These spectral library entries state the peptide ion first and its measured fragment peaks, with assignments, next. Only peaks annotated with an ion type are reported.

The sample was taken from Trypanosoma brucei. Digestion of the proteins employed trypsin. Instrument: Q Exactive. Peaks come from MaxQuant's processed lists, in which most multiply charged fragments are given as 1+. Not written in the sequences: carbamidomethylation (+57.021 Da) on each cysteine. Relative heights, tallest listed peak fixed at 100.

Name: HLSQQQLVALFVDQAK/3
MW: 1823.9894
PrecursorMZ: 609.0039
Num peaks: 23
101.071 18 imm Q
110.072 12 imm H
120.081 40 imm F
129.102 11 y1-H2O
147.113 11 y1
201.124 8 y2-NH3
251.150 12 b2
329.182 8 y3-NH3
346.208 10 y3
461.236 27 y4
466.241 18 b4
560.304 29 y5
594.299 48 b5
705.332 8 b6-NH3
707.372 50 y6
722.356 100 b6
820.457 28 y7
835.441 71 b7
891.495 58 y8
916.495 18 b8-H2O
934.506 11 b8
990.560 26 y9
1005.549 11 b9
Estimated probability: 99%

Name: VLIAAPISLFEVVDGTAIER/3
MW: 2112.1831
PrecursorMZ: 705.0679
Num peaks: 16
120.081 68 imm F
175.119 31 y1
183.150 7 int PI-CO
185.165 38 a2
211.145 5 int PI
213.160 50 b2
277.119 10 int FE
326.242 6 b3
468.313 10 b5
488.283 10 y4
646.351 78 y6
687.372 9 int PISLFE
761.380 100 y7
765.476 5 b8
860.444 65 y8
959.513 9 y9
Estimated probability: 99%

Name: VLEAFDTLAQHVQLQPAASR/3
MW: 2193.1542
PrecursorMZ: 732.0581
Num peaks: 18
120.081 37 imm F
175.119 38 y1
185.165 100 a2
200.103 46 int AQ
213.160 66 b2
242.150 22 int QL
501.280 67 y5
629.341 29 y6
969.553 31 y9
1106.611 42 y10
1234.669 28 y11
1305.704 29 y12
1519.850 33 y14
1634.867 40 y15
1781.931 43 y16
1852.974 55 y17
1964.988 29 y18-NH3
1982.015 57 y18
Estimated probability: 99%

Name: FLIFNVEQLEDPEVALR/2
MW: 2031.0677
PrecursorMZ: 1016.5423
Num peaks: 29
120.081 15 imm F
175.119 9 y1
214.119 3 int NV
233.165 21 a2
261.160 45 b2
262.119 10 int FN
288.203 3 y2
343.160 3 int NVE
359.240 12 y3
361.187 6 int FNV
374.244 14 b3
375.202 9 int IFN
458.310 6 y4
474.272 6 int IFNV
490.233 5 int FNVE
618.332 6 b5-NH3
635.351 3 b5
684.405 100 y6
717.395 3 b6-NH3
734.426 6 b6
799.431 17 y7
928.475 25 y8
1041.556 22 y9
1151.600 7 y10-H2O
1169.619 17 y10
1298.660 44 y11
1397.729 11 y12
1511.780 11 y13
1658.844 7 y14
Estimated probability: 99%

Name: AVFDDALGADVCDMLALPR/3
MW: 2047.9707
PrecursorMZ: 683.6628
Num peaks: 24
104.053 29 imm M
120.081 50 imm F
133.043 18 imm C(cam)
143.118 31 a2
171.113 24 b2
175.119 30 y1
244.093 11 int GAD
255.146 19 y2-NH3
260.106 10 int VC
272.172 51 y2
276.064 15 int CD
302.098 8 int DDA
357.177 8 int DALG
378.131 10 int FDD
385.257 40 y3
456.294 100 y4
569.378 56 y5
619.266 9 b6
700.421 22 y6
732.355 11 b7
789.376 4 b8
815.443 62 y7
860.410 11 b9
975.470 73 y8
Estimated probability: 99%